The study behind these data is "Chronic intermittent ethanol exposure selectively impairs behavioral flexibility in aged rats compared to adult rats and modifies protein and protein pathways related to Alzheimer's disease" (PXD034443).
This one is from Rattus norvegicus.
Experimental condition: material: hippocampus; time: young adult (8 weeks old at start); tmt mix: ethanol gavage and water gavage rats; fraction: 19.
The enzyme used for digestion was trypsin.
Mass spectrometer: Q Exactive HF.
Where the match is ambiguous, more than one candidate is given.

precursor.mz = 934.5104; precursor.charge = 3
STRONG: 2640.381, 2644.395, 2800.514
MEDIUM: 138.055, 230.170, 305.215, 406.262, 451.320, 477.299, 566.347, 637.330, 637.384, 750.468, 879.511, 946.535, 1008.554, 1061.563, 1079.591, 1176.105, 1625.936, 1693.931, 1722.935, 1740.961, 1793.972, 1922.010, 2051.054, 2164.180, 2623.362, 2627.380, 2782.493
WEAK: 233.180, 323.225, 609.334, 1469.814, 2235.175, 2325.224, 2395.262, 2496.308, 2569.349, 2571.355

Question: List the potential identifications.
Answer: [TMTpro]-TAC[Carbamidomethyl]PLVDDNK[TMTpro]AEEIADK[TMTpro] (99%)

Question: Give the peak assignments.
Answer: 451.320 y1; 566.347 y2; 637.384 y3; 750.468 y4; 879.511 y5; 1008.554 y6; 1079.591 y7; 1625.936 y9; 1740.961 y10; 2325.224 y15; 406.262 b1; 477.299 b2; 637.330 b3; 946.535 b6; 1061.563 b7; 1722.935 b10; 1793.972 b11; 1176.105 b16 2+; 609.334 a3; 305.215 whole tag

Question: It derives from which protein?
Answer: Astrotactin-2 (Astn2, A0A096MK06), residues 1203 to 1219; it is shared, with other genes numbering 1.